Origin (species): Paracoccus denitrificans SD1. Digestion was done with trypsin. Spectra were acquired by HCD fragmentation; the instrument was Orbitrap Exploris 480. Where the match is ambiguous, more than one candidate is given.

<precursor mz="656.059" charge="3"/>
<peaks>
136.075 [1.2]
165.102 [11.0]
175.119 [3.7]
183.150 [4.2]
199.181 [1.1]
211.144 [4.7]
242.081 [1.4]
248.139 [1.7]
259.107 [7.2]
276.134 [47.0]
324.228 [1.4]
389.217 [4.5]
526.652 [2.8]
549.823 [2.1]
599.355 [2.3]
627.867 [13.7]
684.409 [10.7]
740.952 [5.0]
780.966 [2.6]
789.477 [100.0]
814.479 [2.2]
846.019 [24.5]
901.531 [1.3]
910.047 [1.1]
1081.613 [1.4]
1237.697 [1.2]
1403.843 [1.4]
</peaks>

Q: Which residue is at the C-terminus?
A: Arginine, i.e. R.

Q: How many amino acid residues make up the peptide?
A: 18 amino acid residues.

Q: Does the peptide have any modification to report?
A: None to report.

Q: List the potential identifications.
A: FQIPLIGVAGRPQSTLLR [secure, 99%]

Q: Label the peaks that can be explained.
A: 175.12 -> y1, 183.15 -> internal IP-CO, 211.14 -> internal IP, 248.14 -> a2, 259.11 -> b2-NH3, 276.13 -> b2, 324.23 -> internal IPL, 389.22 -> b3, 526.65 -> y15+++, 549.82 -> y10++, 599.36 -> b5, 627.87 -> y12++, 684.41 -> y13++, 740.95 -> y14++, 780.97 -> y15-NH3++, 789.48 -> y15++, 814.48 -> y7, 846.02 -> y16++, 901.53 -> y17-NH3++, 910.05 -> y17++, 1081.61 -> y10-NH3, 1237.70 -> y12-NH3